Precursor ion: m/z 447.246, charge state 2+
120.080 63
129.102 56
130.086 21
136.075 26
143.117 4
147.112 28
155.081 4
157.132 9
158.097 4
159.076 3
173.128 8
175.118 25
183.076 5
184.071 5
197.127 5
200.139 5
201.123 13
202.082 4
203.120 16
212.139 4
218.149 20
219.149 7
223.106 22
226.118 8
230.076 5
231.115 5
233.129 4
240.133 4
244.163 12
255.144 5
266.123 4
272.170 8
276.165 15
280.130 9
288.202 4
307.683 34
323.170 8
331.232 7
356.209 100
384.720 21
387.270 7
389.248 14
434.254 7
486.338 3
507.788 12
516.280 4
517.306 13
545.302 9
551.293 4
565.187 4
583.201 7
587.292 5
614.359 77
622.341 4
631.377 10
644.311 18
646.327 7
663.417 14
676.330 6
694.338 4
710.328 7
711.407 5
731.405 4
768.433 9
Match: [Gln->pyro-Glu]-QAPPQITR (0.99)
Modified residues: cyclisation to pyroglutamate on the N-terminus | Chemical formula: C39H64N12O12 | Calculated monoisotopic mass: 892.4767 Da | Bonds covered: 6 of 7 | Protein's organism: Caenorhabditis elegans
Fragment ions:
120.080 63 unassigned
129.102 56 unassigned
130.086 21 unassigned
136.075 26 unassigned
143.117 4 unassigned
147.112 28 unassigned
155.081 4 a2
157.132 9 unassigned
158.097 4 unassigned
159.076 3 unassigned
173.128 8 unassigned
175.118 25 y1
183.076 5 b2
184.071 5 unassigned
197.127 5 unassigned
200.139 5 unassigned
201.123 13 unassigned
202.082 4 unassigned
203.120 16 unassigned
212.139 4 unassigned
218.149 20 unassigned
219.149 7 unassigned
223.106 22 unassigned
226.118 8 unassigned
230.076 5 unassigned
231.115 5 unassigned
233.129 4 unassigned
240.133 4 unassigned
244.163 12 unassigned
255.144 5 unassigned
266.123 4 unassigned
272.170 8 unassigned
276.165 15 y2
280.130 9 b3
288.202 4 unassigned
307.683 34 y5 2+
323.170 8 internal PPQ
331.232 7 unassigned
356.209 100 y6 2+
384.720 21 unassigned
387.270 7 unassigned
389.248 14 y3
434.254 7 unassigned
486.338 3 unassigned
507.788 12 unassigned
516.280 4 unassigned
517.306 13 y4
545.302 9 unassigned
551.293 4 unassigned
565.187 4 unassigned
583.201 7 unassigned
587.292 5 unassigned
614.359 77 y5
622.341 4 unassigned
631.377 10 unassigned
644.311 18 unassigned
646.327 7 unassigned
663.417 14 unassigned
676.330 6 unassigned
694.338 4 unassigned
710.328 7 unassigned
711.407 5 y6
731.405 4 unassigned
768.433 9 unassigned

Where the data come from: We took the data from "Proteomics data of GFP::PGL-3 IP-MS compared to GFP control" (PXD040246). Sample from Caenorhabditis elegans. Conditions of this sample: material: embryos; treatment: heat stress (26 °C); extract: GFP-Trap immunoprecipitation. Digestion was done with trypsin. The mass spectrometer used was Orbitrap Exploris 480, with HCD as the fragmentation method.